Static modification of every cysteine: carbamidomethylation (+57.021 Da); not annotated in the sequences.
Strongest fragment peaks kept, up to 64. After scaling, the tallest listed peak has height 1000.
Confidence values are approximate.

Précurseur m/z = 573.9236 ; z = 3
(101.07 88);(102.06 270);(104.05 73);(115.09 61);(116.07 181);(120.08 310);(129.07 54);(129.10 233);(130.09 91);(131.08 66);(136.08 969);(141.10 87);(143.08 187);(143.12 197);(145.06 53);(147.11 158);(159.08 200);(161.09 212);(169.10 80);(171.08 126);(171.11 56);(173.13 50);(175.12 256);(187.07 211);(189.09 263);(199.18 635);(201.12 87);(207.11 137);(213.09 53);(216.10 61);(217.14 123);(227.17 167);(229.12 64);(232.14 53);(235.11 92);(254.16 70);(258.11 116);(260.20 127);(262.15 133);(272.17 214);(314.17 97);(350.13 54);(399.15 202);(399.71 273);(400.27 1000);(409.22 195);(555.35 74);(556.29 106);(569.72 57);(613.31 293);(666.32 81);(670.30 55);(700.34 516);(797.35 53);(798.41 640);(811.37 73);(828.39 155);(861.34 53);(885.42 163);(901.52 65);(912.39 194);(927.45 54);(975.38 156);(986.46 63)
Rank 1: STSGGETNTGQSGFFSR (99%)
Theoretical neutral mass: 1718.7496 Da; Intensity explained: 29%; Bonds covered: 10 of 16; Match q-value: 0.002; Protein: Low-temperature-induced 65 kDa protein (AXG93_1921s1000, A0A176WLX3); Residues: 288-304; Species: Marchantia polymorpha
Peak annotations: immonium Q = 101.07 | immonium E = 102.06 | immonium F = 120.08 | a2 = 161.09 | b2-H2O = 171.08 | y1 = 175.12 | b2 = 189.09 | b3-H2O = 258.11 | y2 = 262.15 | y3 = 409.22 | y4 = 556.29 | y5 = 613.31 | y6 = 700.34 | y7-NH3 = 811.37 | y7 = 828.39 | y8 = 885.42 | y9 = 986.46

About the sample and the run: Sample origin: Marchantia polymorpha. Experimental condition: run type: fraction series; material: thallus with rhizoids; pooled conditions: Tak-1, Tak-2, Mpfer-1, Mpmri-1; extract: strong cation exchange fractionation; fraction: SCX fraction 7. The digest was prepared with trypsin. Mass spectrometer: Q Exactive Plus. Fragmentation method: HCD.